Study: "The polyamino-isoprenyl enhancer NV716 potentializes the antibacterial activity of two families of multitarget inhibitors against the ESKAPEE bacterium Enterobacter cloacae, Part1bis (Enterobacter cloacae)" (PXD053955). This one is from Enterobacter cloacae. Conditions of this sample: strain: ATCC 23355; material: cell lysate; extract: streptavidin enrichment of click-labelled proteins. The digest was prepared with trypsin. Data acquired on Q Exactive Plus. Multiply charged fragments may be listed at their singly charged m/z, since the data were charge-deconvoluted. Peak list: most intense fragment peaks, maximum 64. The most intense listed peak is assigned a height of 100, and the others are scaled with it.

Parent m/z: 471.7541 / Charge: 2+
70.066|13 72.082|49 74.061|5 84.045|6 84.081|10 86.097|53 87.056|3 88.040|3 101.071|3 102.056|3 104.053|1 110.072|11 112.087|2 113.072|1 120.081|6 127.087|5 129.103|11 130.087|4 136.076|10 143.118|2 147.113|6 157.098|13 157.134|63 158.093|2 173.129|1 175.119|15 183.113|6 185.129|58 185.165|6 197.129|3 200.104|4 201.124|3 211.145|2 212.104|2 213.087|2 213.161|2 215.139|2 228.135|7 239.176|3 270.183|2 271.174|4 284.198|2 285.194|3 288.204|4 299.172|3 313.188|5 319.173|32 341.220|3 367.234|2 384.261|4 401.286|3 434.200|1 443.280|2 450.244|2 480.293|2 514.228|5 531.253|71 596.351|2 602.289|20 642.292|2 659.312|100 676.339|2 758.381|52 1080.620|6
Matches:
1. ALVGAPDGSR, confident, 99%
Theoretical neutral mass: 941.4930 Da | Backbone bonds with an ion: 7 of 9 | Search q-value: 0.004 | Protein: Porphobilinogen deaminase (hemC, A0A7H8UAH8) | Location: 261-270 | Residues whose order the peaks leave open: A1-L2, G8-S9
Peaks accounted for: 175.12 is y1, 319.17 is y3, 434.20 is y4, 531.25 is y5, 602.29 is y6, 659.31 is y7, 758.38 is y8, 185.13 is b2, 284.20 is b3, 341.22 is b4, 158.09 is y1-NH3, 514.23 is y5-NH3, 642.29 is y7-NH3, 157.13 is a2, 129.10 is internal VG-CO, 157.10 is internal VG, 185.17 is internal LV-CO, 213.09 is internal PD, 213.16 is internal LV, 228.14 is internal VGA, 270.18 is internal LVG, 70.07 is imm(P), 72.08 is imm(V), 86.10 is imm(L/I), 88.04 is imm(D), 112.09 is imm(R-NH3)